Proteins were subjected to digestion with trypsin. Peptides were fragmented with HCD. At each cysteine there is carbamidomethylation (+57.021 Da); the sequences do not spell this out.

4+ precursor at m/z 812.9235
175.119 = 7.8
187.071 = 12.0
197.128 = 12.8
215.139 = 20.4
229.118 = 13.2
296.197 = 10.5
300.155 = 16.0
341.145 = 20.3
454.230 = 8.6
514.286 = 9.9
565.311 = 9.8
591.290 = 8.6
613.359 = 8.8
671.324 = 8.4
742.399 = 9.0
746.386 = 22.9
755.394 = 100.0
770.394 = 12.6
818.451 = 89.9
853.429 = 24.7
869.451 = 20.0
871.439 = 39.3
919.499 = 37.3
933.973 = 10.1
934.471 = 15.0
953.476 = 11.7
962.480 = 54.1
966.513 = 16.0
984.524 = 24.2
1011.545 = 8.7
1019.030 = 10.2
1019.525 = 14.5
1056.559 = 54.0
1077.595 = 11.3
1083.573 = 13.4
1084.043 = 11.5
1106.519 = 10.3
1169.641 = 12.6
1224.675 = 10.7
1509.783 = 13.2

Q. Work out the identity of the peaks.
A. y1 (175.119); GE internal (187.071); b2-H2O (197.128); b2 (215.139); EV internal (229.118); b3-H2O (296.197); VAE internal (300.155); PDQ internal (341.145); PDQI internal (454.230); b5 (514.286); y4 (565.311); PDQIH internal (591.290); b6 (613.359); b7 (742.399); y13-H2O(2+) (746.386); y13(2+) (755.394); y7 (818.451); b8-H2O (853.429); y15(2+) (869.451); b8 (871.439); y8 (919.499); y16(2+) (933.973); y16(2+) isotope (934.471); y17-H2O(2+) (953.476); y17(2+) (962.480); b9-H2O (966.513); b9 (984.524); y18(2+) (1019.030); y18(2+) isotope (1019.525); y9 (1056.559); y10 (1169.641); y13 (1509.783)

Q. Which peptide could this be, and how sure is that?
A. ITVAEVEELVEIGELDPDQIHTPGVYVQR (confidence 0.99)

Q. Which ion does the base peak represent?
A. m/z 755.394 corresponds to y13(2+), i.e. the last 13 residues (PDQIHTPGVYVQR), charge 2+.